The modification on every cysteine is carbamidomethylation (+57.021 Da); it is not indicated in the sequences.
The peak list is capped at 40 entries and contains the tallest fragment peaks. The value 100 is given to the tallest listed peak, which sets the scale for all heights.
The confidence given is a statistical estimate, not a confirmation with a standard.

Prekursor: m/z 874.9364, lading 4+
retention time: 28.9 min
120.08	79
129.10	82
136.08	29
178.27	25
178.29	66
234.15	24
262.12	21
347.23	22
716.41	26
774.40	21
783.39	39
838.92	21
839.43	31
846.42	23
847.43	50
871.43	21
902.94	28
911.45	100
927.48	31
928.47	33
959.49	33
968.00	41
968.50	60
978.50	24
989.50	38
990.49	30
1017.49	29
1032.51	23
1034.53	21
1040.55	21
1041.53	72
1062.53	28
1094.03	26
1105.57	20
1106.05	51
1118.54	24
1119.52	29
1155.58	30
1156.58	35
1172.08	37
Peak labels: {"120.08": "immonium F", "129.10": "y1-H2O", "136.08": "immonium Y", "234.15": "y2", "347.23": "y3", "774.40": "y14-H2O++", "783.39": "y14++", "838.92": "y15-NH3++", "839.43": "b7-NH3", "847.43": "y15++", "902.94": "y16-NH3++", "911.45": "y16++", "927.48": "b8", "959.49": "y17-NH3++", "968.00": "y17++", "968.50": "y17++ isotope", "1032.51": "y18-H2O++", "1040.55": "b9", "1041.53": "y18++", "1106.05": "y19++", "1155.58": "b10", "1156.58": "b10 isotope"}
First choice: LKNEIEEALDMEFLQQQADRGDLNVSYLSK
Match confidence: 90%
Modified residues: none
Chemical formula: C151H242N40O53S
Calculated mass: 3495.7192 Da
Mass error: -0.8 ppm
Bonds covered: 11 of 29
Order not fixed by the main ion series: L1-A8, Q17-Y27, S29-K30

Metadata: The specimen is from Mus musculus. Recorded for this sample: material: chromatoid body from testis; genotype: control (Smg6 floxed, Ngn3-Cre negative); extract: DDX4 immunoprecipitation (chromatoid body isolation). Proteolysis was carried out with trypsin. The instrument was LTQ Orbitrap Elite, and the fragmentation method was HCD.